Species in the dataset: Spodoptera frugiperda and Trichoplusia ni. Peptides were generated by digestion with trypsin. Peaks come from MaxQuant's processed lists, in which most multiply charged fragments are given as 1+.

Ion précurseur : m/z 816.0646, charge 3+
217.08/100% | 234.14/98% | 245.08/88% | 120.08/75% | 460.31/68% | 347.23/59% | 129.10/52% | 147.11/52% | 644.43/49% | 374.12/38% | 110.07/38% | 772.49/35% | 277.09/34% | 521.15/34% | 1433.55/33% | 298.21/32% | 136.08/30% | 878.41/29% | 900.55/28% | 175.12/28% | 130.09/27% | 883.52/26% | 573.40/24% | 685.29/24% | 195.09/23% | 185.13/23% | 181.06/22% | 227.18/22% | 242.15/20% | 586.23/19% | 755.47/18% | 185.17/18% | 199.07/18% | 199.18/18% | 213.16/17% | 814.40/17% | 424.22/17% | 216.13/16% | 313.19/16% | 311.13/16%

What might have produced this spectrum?
DEEM(+15.99)VVGHFEDELQQAILLSK
Conf.: high, 99%

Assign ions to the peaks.
a2 (217.08), y2 (234.14), b2 (245.08), imm F (120.08), y4 (460.31), y3 (347.23), y1-H2O (129.10), y1 (147.11), y6 (644.43), b3 (374.12), imm H (110.07), y7 (772.49), internal EM(+15.99) (277.09), b4 (521.15), b12 (1433.55), internal AIL (298.21), y8 (900.55), y1-NH3 (130.09), y8-NH3 (883.52), y5 (573.40), internal GH (195.09), internal AI (185.13), internal IL (227.18), internal LQ (242.15), y7-NH3 (755.47), internal IL-CO (199.18), y2-H2O (216.13), internal QAI (313.19)